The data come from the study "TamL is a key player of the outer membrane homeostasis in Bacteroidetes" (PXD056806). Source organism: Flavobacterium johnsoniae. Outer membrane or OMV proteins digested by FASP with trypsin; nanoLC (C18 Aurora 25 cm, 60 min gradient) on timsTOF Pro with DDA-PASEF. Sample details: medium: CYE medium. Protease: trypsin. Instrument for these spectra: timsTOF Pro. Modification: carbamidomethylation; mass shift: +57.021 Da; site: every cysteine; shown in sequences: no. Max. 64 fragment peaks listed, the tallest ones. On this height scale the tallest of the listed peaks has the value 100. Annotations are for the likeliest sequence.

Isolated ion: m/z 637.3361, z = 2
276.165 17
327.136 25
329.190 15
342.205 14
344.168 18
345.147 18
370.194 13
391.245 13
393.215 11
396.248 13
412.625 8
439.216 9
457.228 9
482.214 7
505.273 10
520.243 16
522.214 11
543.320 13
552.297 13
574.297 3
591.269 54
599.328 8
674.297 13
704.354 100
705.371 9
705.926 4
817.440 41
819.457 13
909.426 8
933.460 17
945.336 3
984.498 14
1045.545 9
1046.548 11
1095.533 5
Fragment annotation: y2+ (276.165), y5+ (591.269), y6+ (704.354), y7+ (817.440), y9+ (1045.545), b4+ (457.228), y6-NH3++ (344.168), b4-H2O+ (439.216), b5-H2O+ (552.297), y9+ M+1 (1046.548)
Leading candidate: EVDLILAEDTR
Match probability: 99%
Runners-up: none in contention
PTMs: none; Elemental formula: C54H92N14O21; Precursor error: +1.2 ppm; Explained intensity: 49%; Bonds covered: 5 of 10; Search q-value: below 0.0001; Taxon: Flavobacterium johnsoniae; Observed mass: 1272.658 Da; Residues the ladder does not order: E1-V2, D3-L4, A7-D9, T10-R11